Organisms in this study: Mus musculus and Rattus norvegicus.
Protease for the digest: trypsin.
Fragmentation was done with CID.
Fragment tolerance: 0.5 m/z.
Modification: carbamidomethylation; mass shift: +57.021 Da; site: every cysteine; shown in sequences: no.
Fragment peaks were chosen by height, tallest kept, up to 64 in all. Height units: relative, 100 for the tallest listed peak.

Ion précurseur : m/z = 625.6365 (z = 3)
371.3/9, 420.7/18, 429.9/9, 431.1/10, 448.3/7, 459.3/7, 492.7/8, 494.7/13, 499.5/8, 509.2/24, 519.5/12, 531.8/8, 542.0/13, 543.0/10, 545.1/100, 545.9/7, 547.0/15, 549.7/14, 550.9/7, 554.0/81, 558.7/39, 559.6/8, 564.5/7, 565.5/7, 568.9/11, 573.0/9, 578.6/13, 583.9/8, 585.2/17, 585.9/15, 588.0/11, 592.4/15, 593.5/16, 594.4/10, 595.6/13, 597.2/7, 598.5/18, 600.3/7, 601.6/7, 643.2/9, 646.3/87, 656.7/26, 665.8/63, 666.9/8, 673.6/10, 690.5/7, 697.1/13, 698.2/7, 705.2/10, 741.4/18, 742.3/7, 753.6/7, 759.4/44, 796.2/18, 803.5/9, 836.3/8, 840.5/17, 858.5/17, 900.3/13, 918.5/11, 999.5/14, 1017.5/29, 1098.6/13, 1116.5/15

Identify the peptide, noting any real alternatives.
ETKAEDEDVVLTPDGTR - very high, 99%

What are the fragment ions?
| m/z | ion |
|---|---|
| 448.3 | y4 |
| 545.1 | y5 |
| 646.3 | y6 |
| 759.4 | y7 |
| 858.5 | y8 |
| 429.9 | y8^2+ |
| 601.6 | y11^2+ |
| 803.5 | b7 |
| 918.5 | b8 |
| 1017.5 | b9 |
| 509.2 | b9^2+ |
| 1116.5 | b10 |
| 558.7 | b10^2+ |
| 665.8 | b12^2+ |
| 741.4 | y7-18 |

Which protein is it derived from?
Partitioning defective 3 homolog (Pard3, Q99NH2, Mus musculus), residues 568 to 584.

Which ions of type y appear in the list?
y4, y5, y6, y7, y8 and y11.

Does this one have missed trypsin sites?
1: after K3.